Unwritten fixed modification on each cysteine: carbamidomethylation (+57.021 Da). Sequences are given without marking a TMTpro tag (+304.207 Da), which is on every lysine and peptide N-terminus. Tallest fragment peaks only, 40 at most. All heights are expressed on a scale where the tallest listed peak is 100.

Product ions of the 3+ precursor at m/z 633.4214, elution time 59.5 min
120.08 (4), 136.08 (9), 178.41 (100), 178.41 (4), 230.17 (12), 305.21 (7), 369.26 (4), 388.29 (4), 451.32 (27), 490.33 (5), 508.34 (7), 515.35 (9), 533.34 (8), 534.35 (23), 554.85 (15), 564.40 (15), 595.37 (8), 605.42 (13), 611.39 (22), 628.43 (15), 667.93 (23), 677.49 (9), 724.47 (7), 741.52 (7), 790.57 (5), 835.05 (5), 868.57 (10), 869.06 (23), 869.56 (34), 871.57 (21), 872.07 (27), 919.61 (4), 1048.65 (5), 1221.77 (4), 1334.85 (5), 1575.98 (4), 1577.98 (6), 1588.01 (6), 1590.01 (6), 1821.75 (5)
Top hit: KLEELLIK (prob. 99%)
Modifications: only the fixed ones
Chemical formula: C70[13C]21H159N13[15N]6O22
Theoretical neutral mass: 1897.2434 Da
Intensity explained: 30%
Backbone bonds with an ion: 7 of 7
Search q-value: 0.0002
Protein match: Transcription elongation factor SPT6 (SUPT6H, Q7KZ85)
Position in protein: 1442-1449
Organism: Homo sapiens
Precursor neutral mass: 1897.242 Da
Residues the ladder does not order: none
Assigned peaks: 305.21 [intact tag], 369.26 [b1²⁺], 451.32 [y1], 490.33 [b3²⁺], 554.85 [b4²⁺], 564.40 [y2], 611.39 [b5²⁺], 667.93 [b6²⁺], 677.49 [y3], 724.47 [b7²⁺], 790.57 [y4], 919.61 [y5], 1048.65 [y6], 1221.77 [b5], 1334.85 [b6]

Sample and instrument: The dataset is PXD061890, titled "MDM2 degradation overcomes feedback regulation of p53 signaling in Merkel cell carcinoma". The sample material stems from Homo sapiens. Proteins were cut into peptides with trypsin. MS/MS on Orbitrap Fusion Lumos, fragmentation by HCD.